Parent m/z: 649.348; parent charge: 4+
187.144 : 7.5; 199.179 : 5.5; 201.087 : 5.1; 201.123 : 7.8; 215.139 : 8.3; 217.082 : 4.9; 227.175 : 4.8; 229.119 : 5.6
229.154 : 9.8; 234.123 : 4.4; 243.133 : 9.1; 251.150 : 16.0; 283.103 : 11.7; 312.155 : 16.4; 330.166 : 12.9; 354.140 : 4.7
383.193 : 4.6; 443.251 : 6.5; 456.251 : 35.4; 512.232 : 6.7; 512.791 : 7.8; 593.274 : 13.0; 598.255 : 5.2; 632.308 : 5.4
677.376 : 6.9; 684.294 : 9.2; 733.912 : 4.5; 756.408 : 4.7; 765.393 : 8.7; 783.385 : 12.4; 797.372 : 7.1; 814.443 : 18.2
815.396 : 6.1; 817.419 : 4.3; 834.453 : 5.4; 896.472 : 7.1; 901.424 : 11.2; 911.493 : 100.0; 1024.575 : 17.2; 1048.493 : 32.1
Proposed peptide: EGNASGVSLLEALDTILPPTRPTDK
Conf.: 0.90
Modified residues: none
Formula: C112H188N30O40
Matched intensity: 69%
Source protein: Elongation factor 1-alpha 2 (Eef1a2, P62631)
Protein's organism: Mus musculus
Neutral mass: 2593.363 Da
Residues the ladder does not order: E1-L9, L10-A12, D14-I16, P19-K25
Annotation:
y8 911.493
y8^2 456.251
y7 814.443
y9 1024.575
internal LDT-H2O 312.155
internal LDT 330.166
b3-H2O 283.103
b8-H2O 684.294
internal LE 243.133
internal TI 215.139
y9^2 512.791
internal SL 201.123
internal TI-CO 187.144
b9-H2O 797.372
y12^2 677.376
internal SLLE 443.251
b9 815.396
internal LD 229.119
internal LL-CO 199.179
b7-NH3 598.255
internal EA 201.087
internal DT 217.082
internal LL 227.175
b4-H2O 354.140
y13^2 733.912

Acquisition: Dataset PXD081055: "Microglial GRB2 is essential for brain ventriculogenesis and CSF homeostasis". Taxon: Mus musculus. Experimental condition: material: whole brain; genotype: wild type (Grb2 fl/fl control). For digestion, trypsin was used. Fragmentation: HCD; instrument: Q Exactive Plus.